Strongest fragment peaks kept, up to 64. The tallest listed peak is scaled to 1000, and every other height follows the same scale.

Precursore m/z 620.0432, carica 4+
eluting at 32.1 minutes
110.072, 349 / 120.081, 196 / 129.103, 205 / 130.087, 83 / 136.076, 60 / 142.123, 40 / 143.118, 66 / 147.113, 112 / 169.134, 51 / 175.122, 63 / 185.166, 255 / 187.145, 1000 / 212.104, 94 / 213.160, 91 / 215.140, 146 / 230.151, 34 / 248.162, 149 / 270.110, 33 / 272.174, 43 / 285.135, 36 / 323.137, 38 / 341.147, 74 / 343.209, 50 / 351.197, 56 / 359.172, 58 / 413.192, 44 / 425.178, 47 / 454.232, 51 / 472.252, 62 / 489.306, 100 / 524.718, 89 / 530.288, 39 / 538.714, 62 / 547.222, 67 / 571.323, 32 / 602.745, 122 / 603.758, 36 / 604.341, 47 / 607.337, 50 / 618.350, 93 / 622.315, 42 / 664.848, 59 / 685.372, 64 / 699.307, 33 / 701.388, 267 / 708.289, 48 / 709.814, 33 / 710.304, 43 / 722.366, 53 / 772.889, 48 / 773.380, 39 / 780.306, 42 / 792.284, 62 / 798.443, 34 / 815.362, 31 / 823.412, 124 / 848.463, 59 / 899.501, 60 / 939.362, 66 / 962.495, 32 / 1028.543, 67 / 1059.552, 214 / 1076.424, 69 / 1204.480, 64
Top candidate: TLDTAHHDDFHQPNFPDGAITK
Confidence: 0.90
Modifications: none
Elemental formula: C109H157N31O36
Error: +1.2 ppm
Bonds covered: 9 of 21
Precursor neutral mass: 2476.144 Da
Order taken from the database: T1-L2, D3-Q12, G18-I20
Labelled peaks: H immonium (110.072); F immonium (120.081); y1-18 (129.103); y1-17 (130.087); y1 (147.113); a2 (187.145); int(PN) (212.104); b2 (215.140); y2-18 (230.151); y2 (248.162); int(PDG) (270.110); int(FH) (285.135); int(PDGA) (341.147); y7(2+) (351.197); int(PNF) (359.172); int(FHQ) (413.192); int(DTAH) (425.178); int(PDGAI) (454.232); y5 (489.306); y6 (604.341); y7 (701.388); b12(2+) (709.814); b14(2+) (815.362); y8 (848.463); y9 (962.495); y10 (1059.552)

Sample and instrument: Digestion protease: trypsin. Fragmented by HCD.